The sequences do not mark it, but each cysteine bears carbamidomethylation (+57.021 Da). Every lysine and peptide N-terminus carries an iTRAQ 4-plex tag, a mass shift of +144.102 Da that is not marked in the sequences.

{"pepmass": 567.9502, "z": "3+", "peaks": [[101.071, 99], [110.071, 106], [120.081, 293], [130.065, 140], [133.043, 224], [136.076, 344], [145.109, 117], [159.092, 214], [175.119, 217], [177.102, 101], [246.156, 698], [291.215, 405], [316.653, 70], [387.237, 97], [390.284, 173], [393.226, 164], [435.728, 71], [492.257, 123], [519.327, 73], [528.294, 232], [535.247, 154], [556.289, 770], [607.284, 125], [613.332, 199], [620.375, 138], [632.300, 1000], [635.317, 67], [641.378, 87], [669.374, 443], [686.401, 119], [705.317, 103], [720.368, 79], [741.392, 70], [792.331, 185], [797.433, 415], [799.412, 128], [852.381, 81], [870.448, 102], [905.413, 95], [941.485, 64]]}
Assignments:
175.119 y1 +R
535.247 y5
632.300 y6 +P
316.653 y6 2+
792.331 y7 +C
905.413 y8 +L
246.156 b1 +T
393.226 b2 +F
556.289 b3 +Y
669.374 b4 +L
797.433 b5 +Q
528.294 a3
641.378 a4
101.071 immonium Q
120.081 immonium F
133.043 immonium C(cam)
136.076 immonium Y
145.109 cleaved tag
Best match: TFYLQLCPSSDAR
Confidence: 99%
Modified residues: only the fixed ones
Formula: C72[13C]3H116N19[15N]O23S
Calculated mass: 1700.8314 Da
Mass error: -1.5 ppm
Intensity explained: 67%
Source protein: Golgi-associated RAB2B interactor protein 3 (Garin3, Q5STT6)
Precursor neutral mass: 1700.829 Da
Residues the ladder does not order: S9-A12

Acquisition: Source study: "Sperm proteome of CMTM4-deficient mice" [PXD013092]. The specimen is from Mus musculus. Experimental condition: material: sperm; itraq mix: Cmtm4 knockout and wild type. The proteins underwent trypsin digestion. Mass spectrometer used: Q Exactive.